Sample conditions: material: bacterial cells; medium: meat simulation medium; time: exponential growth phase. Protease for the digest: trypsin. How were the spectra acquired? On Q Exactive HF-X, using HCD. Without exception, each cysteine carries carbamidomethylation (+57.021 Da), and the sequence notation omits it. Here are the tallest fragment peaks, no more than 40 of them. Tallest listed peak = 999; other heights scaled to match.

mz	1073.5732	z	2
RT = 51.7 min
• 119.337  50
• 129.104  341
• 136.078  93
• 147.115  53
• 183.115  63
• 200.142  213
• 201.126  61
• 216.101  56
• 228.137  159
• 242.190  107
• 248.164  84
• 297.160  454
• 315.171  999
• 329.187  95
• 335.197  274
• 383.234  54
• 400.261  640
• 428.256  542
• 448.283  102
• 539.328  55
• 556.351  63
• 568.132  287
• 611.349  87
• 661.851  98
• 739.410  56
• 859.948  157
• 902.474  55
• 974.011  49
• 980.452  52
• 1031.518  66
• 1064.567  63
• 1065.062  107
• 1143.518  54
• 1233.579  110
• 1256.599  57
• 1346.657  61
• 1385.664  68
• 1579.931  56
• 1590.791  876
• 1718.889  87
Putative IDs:
  VTNIKPFLSDEYQYISTK [firm]
Elemental formula: C99H152N22O31
Precursor error: +15.1 ppm
Bonds covered: 14 of 17
Annotation: {"y1": 147.115, "y2": 248.164, "y3": 335.197, "y4": 448.283, "y5": 611.349, "y6": 739.410, "y7": 902.474, "y8": 1031.518, "y10": 1233.579, "y11": 1346.657, "y13": 1590.791, "y14": 1718.889, "y14^2+": 859.948, "b2": 201.126, "b3": 315.171, "b4": 428.256, "b5": 556.351, "y1-18": 129.104, "b2-18": 183.115, "b3-18": 297.160, "b5-17": 539.328, "a4": 400.261, "prec-18^2+": 1064.567, "prec-17^2+": 1065.062, "int NI-28": 200.142, "int TN": 216.101, "int NI": 228.137, "int IK": 242.190, "int TNI": 329.187, "Imm-Y": 136.078}